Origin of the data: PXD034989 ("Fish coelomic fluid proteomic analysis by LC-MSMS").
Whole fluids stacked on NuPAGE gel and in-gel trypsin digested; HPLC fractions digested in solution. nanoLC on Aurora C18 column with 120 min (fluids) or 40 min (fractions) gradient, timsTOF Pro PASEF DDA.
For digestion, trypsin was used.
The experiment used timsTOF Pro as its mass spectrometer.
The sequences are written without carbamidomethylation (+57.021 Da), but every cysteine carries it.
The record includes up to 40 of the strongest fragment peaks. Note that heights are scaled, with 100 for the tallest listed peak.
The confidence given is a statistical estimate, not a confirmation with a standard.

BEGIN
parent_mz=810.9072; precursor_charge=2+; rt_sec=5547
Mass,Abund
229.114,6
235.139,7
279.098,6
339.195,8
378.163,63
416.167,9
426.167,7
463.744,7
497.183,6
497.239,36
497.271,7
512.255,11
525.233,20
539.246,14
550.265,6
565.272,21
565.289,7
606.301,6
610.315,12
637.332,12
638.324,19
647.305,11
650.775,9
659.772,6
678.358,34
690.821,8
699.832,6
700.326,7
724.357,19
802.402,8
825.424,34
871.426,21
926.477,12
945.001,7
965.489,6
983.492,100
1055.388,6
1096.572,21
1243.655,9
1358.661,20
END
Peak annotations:
* 565.272 = y5
* 678.358 = y6
* 825.424 = y7
* 926.477 = y8
* 463.744 = y8^2
* 983.492 = y9
* 1096.572 = y10
* 1243.655 = y11
* 1358.661 = y12
* 378.163 = b3
* 525.233 = b4
* 638.324 = b5
* 965.489 = y9-18
* 497.239 = a4
* 802.402 = prec-17^2
* 279.098 = int. YD
* 426.167 = int. YDF
* 539.246 = int. YDFI
Candidate peptides:
* VYDFIGTFLTTGMR (0.99)
Modified residues: none; Monoisotopic mass: 1619.8018 Da; Precursor error: -1.2 ppm; Bond coverage: 8 of 13; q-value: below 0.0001; From protein: Phospholipid transfer protein-like (LOC113050163, A0A6P6K8Q9); Neutral mass: 1619.800 Da; Residues the ladder does not order: V1-Y2, T10-R14